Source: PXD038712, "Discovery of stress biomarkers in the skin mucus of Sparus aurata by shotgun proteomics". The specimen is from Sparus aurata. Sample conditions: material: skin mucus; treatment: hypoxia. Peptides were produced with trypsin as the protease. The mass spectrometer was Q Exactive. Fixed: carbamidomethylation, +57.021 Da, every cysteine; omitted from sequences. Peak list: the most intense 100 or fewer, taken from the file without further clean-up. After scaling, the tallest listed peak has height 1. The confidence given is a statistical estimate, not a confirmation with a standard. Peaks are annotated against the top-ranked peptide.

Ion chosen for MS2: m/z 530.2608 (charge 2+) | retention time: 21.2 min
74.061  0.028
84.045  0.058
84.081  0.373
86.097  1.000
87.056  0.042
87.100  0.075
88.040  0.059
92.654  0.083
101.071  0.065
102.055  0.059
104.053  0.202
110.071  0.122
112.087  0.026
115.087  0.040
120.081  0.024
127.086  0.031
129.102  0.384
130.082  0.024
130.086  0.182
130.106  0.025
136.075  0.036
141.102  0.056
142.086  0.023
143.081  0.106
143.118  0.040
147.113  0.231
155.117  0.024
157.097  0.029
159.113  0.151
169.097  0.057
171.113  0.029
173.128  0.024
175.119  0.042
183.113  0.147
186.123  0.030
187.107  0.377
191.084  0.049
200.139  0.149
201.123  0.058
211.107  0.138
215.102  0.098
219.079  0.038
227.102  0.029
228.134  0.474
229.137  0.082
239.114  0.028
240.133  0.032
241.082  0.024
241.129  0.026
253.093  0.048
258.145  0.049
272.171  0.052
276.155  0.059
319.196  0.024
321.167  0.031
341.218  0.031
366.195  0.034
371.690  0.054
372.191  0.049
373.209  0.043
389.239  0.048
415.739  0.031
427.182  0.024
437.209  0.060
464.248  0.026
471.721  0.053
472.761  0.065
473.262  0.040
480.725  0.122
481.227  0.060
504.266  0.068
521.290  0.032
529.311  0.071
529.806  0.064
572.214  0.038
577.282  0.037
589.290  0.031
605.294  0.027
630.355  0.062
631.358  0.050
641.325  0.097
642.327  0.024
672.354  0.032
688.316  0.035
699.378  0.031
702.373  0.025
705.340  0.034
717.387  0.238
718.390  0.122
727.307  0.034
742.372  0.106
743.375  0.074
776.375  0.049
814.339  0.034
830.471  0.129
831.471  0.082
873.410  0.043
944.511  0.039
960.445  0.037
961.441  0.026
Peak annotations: 86.097: Imm-L/I, 129.102: y1-H2O+, 187.107: b2+, 84.081: Imm-K-NH3, 147.113: y1+, 104.053: Imm-M, 130.086: y1-NH3+, 159.113: a2+, 480.725: y8++, 110.071: Imm-H, 742.372: y6+, 641.325: y5+, 87.100: Imm-L/I iso1, 743.375: y6+ iso1, 504.266: y4+, 481.227: y8++ iso1, 437.209: y7++, 88.040: Imm-D, 276.155: y2+, 102.055: Imm-E, 84.045: Imm-E-H2O, 169.097: b2-H2O+, 371.690: y6++, 471.721: y8-H2O++, 191.084: int(SM-CO), 258.145: y2-H2O+, 372.191: y6++ iso1, 389.239: y3+, 253.093: int(HD), 873.410: y7+, 219.079: int(SM), 960.445: y8+, 321.167: y5++, 239.114: int(TH), 74.061: Imm-T, 961.441: y8+ iso1, 130.106: y1-H2O+ iso1, 642.327: y5+ iso1
Call: VSMTHDLEK 0.99
Modified residues: none | Molecular formula: C44H74N12O16S | Theoretical neutral mass: 1058.5066 Da | Intensity explained: 55% | Bond coverage: 8 of 8 | From protein: Lysine--tRNA ligase (KARS1, A0A671XKX2) | Position in protein: 414-422 | Order taken from the database: none